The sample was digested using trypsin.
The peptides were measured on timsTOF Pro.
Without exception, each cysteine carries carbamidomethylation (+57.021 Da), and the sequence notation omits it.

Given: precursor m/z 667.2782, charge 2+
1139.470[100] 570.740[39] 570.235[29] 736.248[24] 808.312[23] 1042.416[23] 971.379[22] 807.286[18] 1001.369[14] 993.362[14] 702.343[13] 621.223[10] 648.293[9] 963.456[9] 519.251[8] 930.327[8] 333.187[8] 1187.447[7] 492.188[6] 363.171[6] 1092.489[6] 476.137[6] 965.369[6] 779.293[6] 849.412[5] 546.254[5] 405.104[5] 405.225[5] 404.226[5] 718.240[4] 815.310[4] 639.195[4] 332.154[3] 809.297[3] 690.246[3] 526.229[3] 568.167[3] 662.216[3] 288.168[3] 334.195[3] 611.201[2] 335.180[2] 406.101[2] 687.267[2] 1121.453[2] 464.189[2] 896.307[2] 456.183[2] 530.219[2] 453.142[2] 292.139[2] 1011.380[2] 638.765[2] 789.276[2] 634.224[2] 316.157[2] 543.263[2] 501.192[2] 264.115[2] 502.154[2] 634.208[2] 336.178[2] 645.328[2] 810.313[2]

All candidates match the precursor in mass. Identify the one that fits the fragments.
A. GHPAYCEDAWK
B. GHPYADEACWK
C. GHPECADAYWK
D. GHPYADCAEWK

A (GHPAYCEDAWK). Matching b and y ions: 16 for A, 9 for B, 9 for C and 9 for D.

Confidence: confident
Peak labels: y9 at 1139.470 | y9 2+ 13C at 570.740 | y9 2+ at 570.235 | int. PAYCED at 736.248 | y6 at 808.312 | y8 at 1042.416 | y7 at 971.379 | b9 at 1001.369 | int. PAYCE at 621.223 | y5 at 648.293 | y4 at 519.251 | b8 at 930.327 | y2 at 333.187 | b10 at 1187.447 | b9-H2O 2+ at 492.188 | b4 at 363.171 | int. CEDA at 476.137 | int. CED at 405.104 | y3 at 404.226 | b7 at 815.310 | b5 at 526.229 | int. YCED at 568.167 | a4 at 335.180 | y9-H2O at 1121.453 | int. YCE at 453.142 | b3 at 292.139 | y10 2+ at 638.765 | y2-NH3 at 316.157 | b9 2+ at 501.192